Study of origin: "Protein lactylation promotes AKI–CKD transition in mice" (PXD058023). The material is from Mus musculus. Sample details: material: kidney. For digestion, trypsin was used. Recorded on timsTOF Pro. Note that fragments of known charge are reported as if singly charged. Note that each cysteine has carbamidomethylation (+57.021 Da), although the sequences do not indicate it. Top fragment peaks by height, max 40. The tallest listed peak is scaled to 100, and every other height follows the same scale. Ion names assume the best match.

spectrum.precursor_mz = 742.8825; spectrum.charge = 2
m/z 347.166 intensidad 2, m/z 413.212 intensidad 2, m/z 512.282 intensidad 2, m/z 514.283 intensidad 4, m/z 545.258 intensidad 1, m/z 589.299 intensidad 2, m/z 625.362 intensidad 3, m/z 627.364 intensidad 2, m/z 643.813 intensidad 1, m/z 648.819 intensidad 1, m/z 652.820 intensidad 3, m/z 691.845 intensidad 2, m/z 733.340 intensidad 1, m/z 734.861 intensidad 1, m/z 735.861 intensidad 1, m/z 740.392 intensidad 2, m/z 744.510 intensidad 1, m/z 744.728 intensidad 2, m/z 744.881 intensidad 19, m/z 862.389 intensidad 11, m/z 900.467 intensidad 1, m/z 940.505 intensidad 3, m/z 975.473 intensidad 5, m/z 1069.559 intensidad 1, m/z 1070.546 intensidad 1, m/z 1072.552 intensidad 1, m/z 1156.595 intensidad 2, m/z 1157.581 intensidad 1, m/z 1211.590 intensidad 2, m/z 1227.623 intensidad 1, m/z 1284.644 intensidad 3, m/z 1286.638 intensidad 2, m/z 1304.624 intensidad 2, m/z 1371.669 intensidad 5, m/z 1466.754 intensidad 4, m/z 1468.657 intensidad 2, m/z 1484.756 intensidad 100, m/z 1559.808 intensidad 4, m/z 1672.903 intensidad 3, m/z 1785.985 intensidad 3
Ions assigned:
  413.212 y4
  512.282 y5
  625.362 y6
  740.392 y7
  940.505 y8
  1069.559 y9
  1156.595 y10
  1227.623 y11
  1284.644 y12
  1371.669 y13
  545.258 b6
  1072.552 b10
  648.819 b12^2
  1484.756 prec
Interpretation: ISGASEK(+72.02)DIVHSGL, low, 40%